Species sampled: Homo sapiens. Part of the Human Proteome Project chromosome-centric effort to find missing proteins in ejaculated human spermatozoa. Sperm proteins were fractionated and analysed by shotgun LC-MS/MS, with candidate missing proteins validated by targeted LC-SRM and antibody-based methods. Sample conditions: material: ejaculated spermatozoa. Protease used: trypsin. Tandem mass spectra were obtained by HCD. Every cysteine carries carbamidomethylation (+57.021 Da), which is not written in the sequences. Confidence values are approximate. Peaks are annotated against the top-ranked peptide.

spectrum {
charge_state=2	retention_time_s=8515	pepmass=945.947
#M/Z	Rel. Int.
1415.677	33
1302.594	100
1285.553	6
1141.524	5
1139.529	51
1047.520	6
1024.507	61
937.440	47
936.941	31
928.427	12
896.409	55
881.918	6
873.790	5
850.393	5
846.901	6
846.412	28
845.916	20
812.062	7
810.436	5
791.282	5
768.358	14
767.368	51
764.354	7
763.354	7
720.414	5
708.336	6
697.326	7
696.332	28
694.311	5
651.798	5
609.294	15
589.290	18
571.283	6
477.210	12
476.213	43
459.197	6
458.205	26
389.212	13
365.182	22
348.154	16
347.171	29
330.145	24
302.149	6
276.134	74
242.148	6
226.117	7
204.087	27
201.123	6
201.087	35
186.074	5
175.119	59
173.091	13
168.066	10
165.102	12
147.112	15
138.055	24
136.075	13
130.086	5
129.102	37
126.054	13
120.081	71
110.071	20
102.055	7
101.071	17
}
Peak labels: 175.12: y1; 389.21: y3; 609.29: y5; 696.33: y6; 767.37: y7; 896.41: y8; 1024.51: y9; 1139.53: y10; 1302.59: y11; 651.80: y11^2; 1415.68: y12; 708.34: y12^2; 845.92: y14^2; 201.09: b2; 348.15: b3; 476.21: b4; 589.29: b5; 1285.55: y11-NH3; 763.35: y13-H2O^2; 330.15: b3-H2O; 458.21: b4-H2O; 571.28: b5-H2O; 102.06: a1; 173.09: a2; 936.94: parent-H2O^2; 937.44: parent-NH3^2; 242.15: internal QI; 276.13: internal FQ; 347.17: internal AFQ; 101.07: Q immonium; 120.08: F immonium; 136.08: Y immonium; 846.41: y14^2 M+1
Best match: EAFQIYDKEASGYVDR (confident)
Chemical formula: C84H123N21O29
Bond coverage: 12 of 15
Protein: EF-hand domain-containing protein 1 (EFHC1, Q5JVL4)
Position in protein: 581-596
Taxon: Homo sapiens
Residues the ladder does not order: E1-A2, G12-Y13, V14-D15